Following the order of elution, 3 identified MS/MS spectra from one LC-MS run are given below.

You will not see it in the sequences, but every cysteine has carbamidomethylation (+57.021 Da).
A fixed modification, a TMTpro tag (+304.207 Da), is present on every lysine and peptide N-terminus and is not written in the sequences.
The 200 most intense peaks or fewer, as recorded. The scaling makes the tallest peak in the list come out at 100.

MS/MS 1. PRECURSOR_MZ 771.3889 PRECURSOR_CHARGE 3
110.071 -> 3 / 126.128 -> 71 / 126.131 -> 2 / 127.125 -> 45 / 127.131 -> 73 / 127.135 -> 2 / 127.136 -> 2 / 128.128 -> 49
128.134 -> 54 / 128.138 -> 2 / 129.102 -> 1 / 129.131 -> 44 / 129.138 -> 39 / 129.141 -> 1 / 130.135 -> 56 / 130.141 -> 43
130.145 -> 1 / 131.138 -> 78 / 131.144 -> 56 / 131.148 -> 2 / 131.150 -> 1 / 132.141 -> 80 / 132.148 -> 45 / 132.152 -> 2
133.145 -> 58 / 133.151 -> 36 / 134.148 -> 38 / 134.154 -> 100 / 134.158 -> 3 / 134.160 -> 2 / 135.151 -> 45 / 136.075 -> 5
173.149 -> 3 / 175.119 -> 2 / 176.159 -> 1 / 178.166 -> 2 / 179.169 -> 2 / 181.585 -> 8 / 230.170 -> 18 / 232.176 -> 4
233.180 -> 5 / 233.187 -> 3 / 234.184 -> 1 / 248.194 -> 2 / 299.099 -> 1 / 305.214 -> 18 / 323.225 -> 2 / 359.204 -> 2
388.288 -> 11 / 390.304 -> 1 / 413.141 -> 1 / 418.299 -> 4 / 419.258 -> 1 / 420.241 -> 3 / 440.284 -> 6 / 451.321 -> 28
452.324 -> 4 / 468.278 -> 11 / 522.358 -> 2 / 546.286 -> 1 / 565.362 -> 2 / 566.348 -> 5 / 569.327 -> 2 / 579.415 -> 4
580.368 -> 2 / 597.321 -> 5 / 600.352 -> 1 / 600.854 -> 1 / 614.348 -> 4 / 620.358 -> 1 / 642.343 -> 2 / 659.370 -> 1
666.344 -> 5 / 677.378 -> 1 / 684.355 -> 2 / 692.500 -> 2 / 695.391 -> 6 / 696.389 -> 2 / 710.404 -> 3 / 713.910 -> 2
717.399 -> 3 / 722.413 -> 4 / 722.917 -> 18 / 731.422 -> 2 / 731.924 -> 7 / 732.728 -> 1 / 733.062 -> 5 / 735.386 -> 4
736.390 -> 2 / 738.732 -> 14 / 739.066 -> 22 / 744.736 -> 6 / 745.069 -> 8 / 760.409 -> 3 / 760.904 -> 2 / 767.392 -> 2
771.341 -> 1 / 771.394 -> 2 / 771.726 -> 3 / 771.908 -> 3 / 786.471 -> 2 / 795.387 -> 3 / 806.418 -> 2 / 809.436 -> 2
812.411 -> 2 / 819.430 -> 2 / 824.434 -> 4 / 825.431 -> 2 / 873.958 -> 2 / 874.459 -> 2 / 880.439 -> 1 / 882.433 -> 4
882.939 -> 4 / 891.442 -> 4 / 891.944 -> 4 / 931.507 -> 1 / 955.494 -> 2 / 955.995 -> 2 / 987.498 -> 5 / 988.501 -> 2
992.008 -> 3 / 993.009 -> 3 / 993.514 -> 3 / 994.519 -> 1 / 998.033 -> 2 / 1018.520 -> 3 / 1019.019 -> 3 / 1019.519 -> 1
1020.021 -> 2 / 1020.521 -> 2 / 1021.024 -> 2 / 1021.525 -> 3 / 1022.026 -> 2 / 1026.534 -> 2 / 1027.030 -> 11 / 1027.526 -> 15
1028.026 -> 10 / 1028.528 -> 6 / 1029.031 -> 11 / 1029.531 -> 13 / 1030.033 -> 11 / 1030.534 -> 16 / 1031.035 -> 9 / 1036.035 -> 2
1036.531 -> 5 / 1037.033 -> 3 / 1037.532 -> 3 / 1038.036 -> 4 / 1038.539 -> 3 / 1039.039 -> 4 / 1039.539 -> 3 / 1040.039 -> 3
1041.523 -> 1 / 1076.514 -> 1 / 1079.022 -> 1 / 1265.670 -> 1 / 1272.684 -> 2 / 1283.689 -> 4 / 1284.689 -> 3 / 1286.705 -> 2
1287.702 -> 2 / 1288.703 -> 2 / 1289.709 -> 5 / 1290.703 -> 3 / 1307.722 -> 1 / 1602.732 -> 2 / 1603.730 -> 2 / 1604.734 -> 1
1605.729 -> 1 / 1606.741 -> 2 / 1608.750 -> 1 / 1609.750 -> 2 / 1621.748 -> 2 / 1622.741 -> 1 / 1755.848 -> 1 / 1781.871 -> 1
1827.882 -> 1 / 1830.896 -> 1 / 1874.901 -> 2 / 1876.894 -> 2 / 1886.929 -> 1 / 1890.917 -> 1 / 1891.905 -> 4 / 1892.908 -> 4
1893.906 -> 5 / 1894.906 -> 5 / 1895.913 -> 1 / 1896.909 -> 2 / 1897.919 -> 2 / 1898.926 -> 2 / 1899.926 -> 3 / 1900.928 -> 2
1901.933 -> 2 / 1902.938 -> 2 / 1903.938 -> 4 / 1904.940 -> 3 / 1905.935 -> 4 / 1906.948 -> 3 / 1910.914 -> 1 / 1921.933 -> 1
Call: YES[+79.9663]EKYEEDK
Assignment confidence: confident
Fragment ions: y1 = 451.321, y2 = 566.348, y3 = 695.391, y4 = 824.434, y5 = 987.498, y6 2+ = 710.404, b1 = 468.278, b2 = 597.321, y3-H2O = 677.378, y4-H2O = 806.418, y8-H3PO4 2+ = 809.436, y9-H3PO4 2+ = 873.958, b3-H3PO4 = 666.344, b4-H3PO4 = 795.387, b5-H3PO4 2+ = 614.348, b9-H3PO4 2+ = 882.433, a1 = 440.284, a2 = 569.327, parent-H3PO4 3+ = 738.732, parent 3+ = 771.394, imm. Y = 136.075, whole tag = 305.214, reporter = 126.128, reporter = 126.131, reporter = 127.125, reporter = 127.131, reporter = 127.135, reporter = 127.136, reporter = 128.128, reporter = 128.134, reporter = 128.138, reporter = 129.131, reporter = 129.138, reporter = 129.141, reporter = 130.135, reporter = 130.141, reporter = 130.145, reporter = 131.138, reporter = 131.144, reporter = 131.148, reporter = 131.150, reporter = 132.141, reporter = 132.148, reporter = 132.152, reporter = 133.145, reporter = 133.151, reporter = 134.148, reporter = 134.154, reporter = 134.158, reporter = 134.160, reporter = 135.151, y1 M+1 = 452.324, y3 M+1 = 696.389, parent-H3PO4 3+ M+1 = 739.066, parent 3+ M+1 = 771.726, y4 M+1 = 825.431, y9-H3PO4 2+ M+1 = 874.459, b9-H3PO4 2+ M+1 = 882.939, y5 M+1 = 988.501

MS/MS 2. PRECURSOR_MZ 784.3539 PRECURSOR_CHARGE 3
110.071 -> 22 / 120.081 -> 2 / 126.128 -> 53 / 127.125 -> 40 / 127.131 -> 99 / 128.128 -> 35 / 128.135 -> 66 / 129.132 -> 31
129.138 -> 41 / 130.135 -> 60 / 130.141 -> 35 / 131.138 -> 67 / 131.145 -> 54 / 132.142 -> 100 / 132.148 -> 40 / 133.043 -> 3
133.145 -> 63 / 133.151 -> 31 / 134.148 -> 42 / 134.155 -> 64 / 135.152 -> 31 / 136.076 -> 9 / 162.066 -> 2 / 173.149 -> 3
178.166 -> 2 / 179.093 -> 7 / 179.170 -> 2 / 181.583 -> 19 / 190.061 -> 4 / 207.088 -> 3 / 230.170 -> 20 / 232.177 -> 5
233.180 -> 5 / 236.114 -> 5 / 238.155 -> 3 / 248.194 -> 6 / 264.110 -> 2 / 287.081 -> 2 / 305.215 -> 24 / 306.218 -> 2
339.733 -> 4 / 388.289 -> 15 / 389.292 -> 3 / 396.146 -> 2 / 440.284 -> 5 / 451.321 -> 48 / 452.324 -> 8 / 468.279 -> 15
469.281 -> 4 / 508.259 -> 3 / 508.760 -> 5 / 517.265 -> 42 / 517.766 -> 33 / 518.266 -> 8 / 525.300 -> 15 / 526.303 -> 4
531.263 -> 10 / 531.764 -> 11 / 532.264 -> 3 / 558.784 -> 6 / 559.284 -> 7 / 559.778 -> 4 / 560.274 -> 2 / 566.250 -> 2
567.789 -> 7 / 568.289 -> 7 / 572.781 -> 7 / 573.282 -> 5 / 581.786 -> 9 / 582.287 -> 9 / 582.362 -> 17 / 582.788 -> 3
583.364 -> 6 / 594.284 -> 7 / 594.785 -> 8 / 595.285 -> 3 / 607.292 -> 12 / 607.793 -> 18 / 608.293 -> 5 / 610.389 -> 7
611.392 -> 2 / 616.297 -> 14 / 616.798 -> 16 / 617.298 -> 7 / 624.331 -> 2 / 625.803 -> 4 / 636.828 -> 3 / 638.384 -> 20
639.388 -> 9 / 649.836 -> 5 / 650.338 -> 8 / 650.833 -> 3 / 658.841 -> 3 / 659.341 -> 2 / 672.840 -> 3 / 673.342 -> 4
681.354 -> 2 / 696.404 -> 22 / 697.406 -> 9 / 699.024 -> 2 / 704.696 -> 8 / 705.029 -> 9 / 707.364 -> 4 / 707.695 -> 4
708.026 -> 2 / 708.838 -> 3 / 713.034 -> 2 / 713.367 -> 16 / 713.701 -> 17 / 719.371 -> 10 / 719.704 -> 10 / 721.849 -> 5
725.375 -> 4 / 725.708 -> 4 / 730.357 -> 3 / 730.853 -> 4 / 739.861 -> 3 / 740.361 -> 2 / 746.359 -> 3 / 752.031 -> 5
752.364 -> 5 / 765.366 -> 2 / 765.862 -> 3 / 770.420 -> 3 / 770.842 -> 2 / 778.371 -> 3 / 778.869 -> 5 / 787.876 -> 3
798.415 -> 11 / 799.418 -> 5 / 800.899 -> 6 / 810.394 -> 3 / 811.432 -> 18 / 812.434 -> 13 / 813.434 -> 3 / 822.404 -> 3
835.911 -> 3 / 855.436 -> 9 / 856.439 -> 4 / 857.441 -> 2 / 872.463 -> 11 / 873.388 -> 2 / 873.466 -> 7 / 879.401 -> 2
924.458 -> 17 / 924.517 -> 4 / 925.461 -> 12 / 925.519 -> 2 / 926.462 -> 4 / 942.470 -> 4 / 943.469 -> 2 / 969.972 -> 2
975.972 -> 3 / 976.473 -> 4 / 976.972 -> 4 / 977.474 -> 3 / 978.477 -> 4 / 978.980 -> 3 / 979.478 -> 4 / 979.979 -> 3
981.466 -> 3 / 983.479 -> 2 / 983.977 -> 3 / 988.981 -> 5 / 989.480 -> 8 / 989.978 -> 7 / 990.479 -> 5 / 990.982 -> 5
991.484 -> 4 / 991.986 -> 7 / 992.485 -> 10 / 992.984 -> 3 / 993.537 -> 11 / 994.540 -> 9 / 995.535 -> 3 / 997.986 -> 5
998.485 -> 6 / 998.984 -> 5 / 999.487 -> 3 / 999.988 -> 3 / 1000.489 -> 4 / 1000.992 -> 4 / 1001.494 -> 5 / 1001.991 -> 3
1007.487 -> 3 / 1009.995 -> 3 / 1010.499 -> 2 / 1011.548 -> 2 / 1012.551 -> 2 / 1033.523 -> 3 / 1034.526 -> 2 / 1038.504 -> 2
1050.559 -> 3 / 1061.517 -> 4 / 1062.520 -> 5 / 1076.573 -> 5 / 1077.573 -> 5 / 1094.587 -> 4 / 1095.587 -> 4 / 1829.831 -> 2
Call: YGLCGS[+79.9663]HTS[+79.9663]IDNMK
Assignment confidence: fairly confident
Alternatives: YGLCGS[+79.9663]HT[+79.9663]SIDNMK (doubtful)
Positional isomers that this scan does not fully resolve.
Fragment ions, taking the likeliest candidate: y1 = 451.321, y2 = 582.362, y3 = 696.404, y4 = 811.432, y5 = 924.517, b1 = 468.279, b2 = 525.300, b3 = 638.384, b4 = 798.415, b5 = 855.436, y6-H3PO4 = 993.537, y7-H3PO4 = 1094.587, b6-H3PO4 = 924.458, b7-H3PO4 = 1061.517, b7-H3PO4 2+ = 531.263, b8-H3PO4 2+ = 581.786, a1 = 440.284, a3 = 610.389, a4 = 770.420, imm. H = 110.071, imm. C(cam) = 133.043, imm. Y = 136.076, whole tag = 305.215, reporter = 126.128, reporter = 127.125, reporter = 127.131, reporter = 128.128, reporter = 128.135, reporter = 129.132, reporter = 129.138, reporter = 130.135, reporter = 130.141, reporter = 131.138, reporter = 131.145, reporter = 132.142, reporter = 132.148, reporter = 133.145, reporter = 133.151, reporter = 134.148, reporter = 134.155, reporter = 135.152, whole tag M+1 = 306.218, y1 M+1 = 452.324, b1 M+1 = 469.281, b2 M+1 = 526.303, b7-H3PO4 2+ M+1 = 531.764, b7-H3PO4 2+ M+2 = 532.264, b8-H3PO4 2+ M+1 = 582.287, b8-H3PO4 2+ M+2 = 582.788, y2 M+1 = 583.364, a3 M+1 = 611.392, b3 M+1 = 639.388, y3 M+1 = 697.406, b4 M+1 = 799.418, y4 M+1 = 812.434, y4 M+2 = 813.434, b5 M+1 = 856.439, b5 M+2 = 857.441, b6-H3PO4 M+1 = 925.461, y5 M+1 = 925.519, b6-H3PO4 M+2 = 926.462, y6-H3PO4 M+1 = 994.540, y6-H3PO4 M+2 = 995.535, b7-H3PO4 M+1 = 1062.520, y7-H3PO4 M+1 = 1095.587

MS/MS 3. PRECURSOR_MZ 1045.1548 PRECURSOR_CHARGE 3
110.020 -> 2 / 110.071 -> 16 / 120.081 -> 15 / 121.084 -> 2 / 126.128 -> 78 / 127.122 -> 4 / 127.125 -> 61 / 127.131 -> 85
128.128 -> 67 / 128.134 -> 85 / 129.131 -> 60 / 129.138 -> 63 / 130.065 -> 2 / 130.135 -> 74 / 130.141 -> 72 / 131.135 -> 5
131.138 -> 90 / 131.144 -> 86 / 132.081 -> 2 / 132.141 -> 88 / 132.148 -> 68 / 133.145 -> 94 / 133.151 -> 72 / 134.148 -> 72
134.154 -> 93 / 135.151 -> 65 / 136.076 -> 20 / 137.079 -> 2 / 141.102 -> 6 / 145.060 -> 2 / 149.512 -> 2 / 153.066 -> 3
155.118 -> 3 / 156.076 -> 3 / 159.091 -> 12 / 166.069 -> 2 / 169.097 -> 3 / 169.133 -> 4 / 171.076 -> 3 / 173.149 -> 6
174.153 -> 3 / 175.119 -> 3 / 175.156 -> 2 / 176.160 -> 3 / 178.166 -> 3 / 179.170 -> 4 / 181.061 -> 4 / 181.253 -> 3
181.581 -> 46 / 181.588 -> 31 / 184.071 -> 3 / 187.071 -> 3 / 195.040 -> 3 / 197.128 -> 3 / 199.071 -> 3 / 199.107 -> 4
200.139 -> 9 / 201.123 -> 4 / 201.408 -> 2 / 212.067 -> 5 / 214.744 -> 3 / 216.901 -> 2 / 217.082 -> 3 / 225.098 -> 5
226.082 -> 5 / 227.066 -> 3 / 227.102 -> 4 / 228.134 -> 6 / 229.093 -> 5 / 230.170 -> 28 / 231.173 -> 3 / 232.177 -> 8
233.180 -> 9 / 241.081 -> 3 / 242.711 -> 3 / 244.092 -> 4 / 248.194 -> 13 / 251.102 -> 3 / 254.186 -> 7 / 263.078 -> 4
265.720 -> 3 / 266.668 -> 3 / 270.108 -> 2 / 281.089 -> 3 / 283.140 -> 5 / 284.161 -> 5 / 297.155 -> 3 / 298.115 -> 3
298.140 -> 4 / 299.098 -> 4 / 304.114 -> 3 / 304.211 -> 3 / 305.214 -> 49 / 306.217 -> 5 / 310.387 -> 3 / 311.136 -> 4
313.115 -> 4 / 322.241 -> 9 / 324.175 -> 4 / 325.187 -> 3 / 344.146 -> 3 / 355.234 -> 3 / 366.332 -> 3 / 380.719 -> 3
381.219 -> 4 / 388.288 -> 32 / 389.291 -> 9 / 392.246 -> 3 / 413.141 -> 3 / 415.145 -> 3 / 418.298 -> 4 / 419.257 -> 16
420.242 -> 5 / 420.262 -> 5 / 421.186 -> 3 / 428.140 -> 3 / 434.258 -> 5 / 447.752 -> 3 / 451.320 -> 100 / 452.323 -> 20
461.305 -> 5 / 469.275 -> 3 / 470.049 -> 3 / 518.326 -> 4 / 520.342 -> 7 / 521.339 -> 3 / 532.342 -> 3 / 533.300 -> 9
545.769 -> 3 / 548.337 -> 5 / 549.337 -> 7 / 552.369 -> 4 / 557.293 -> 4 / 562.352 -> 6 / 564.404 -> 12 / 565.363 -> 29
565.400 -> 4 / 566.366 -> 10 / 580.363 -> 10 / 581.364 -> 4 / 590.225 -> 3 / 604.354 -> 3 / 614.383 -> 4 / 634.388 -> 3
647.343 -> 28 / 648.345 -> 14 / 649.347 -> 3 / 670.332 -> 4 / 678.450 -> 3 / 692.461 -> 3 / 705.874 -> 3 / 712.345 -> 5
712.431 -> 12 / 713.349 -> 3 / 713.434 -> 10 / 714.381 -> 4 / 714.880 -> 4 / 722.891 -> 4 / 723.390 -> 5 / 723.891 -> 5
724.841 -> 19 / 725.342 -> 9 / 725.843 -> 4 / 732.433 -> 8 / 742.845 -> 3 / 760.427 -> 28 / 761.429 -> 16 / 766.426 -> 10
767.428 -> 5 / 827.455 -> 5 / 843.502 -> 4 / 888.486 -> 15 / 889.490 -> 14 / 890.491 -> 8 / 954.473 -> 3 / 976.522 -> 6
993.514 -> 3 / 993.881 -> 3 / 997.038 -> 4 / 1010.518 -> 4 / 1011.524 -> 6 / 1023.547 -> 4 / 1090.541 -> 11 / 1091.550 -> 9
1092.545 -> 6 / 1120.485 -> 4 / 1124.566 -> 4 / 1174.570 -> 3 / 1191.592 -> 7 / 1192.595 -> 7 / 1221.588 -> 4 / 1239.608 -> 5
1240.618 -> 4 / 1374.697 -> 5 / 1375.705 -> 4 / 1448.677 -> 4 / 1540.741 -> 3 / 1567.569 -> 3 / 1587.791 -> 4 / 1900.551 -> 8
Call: NNNIQSDTLS[+79.9663]VNINNS[+79.9663]NDFNK
Assignment confidence: confident
Fragment ions: y1 = 451.320, y2 = 565.363, y3 = 712.431, y4 = 827.455, b1 = 419.257, b2 = 533.300, b3 = 647.343, b4 = 760.427, b5 = 888.486, b7 = 1090.541, b8 = 1191.592, y2-NH3 = 548.337, y6-H3PO4 = 1010.518, y7-H3PO4 = 1124.566, b8-NH3 = 1174.570, a4 = 732.433, internal-SDT = 304.114, imm. F = 120.081, whole tag = 305.214, reporter = 126.128, reporter = 127.122, reporter = 127.125, reporter = 127.131, reporter = 128.128, reporter = 128.134, reporter = 129.131, reporter = 129.138, reporter = 130.135, reporter = 130.141, reporter = 131.135, reporter = 131.138, reporter = 131.144, reporter = 132.141, reporter = 132.148, reporter = 133.145, reporter = 133.151, reporter = 134.148, reporter = 134.154, reporter = 135.151, imm. F M+1 = 121.084, whole tag M+1 = 306.217, b1 M+1 = 420.262, y1 M+1 = 452.323, y2 M+1 = 566.366, b3 M+1 = 648.345, b3 M+2 = 649.347, y3 M+1 = 713.434, b4 M+1 = 761.429, b5 M+1 = 889.490, b5 M+2 = 890.491, b7 M+1 = 1091.550, b7 M+2 = 1092.545, b8 M+1 = 1192.595

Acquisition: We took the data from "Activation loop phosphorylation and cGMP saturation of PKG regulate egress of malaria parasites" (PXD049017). The sample under study is from Plasmodium falciparum 3D7. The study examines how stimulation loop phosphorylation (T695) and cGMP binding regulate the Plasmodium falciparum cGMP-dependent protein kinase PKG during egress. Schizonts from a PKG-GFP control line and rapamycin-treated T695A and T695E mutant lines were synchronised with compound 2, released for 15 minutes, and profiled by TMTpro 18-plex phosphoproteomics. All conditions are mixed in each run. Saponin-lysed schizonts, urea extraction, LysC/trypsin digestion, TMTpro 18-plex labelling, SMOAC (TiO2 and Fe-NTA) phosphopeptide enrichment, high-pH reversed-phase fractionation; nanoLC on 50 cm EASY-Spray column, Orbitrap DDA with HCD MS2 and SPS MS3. Recorded for this sample: strain: 3D7; material: schizonts; treatment: compound 2 for 2 h then washout for 15 min; extract: phosphopeptides (SMOAC TiO2 and Fe-NTA), high pH reversed-phase fraction; tmt mix: PKG-GFP control, pkg T695A and pkg T695E lines (rapamycin treated), 3 biological x 2 technical replicates; fraction: 4. Digested with trypsin. Acquisition details: instrument Orbitrap Eclipse, fragmentation HCD.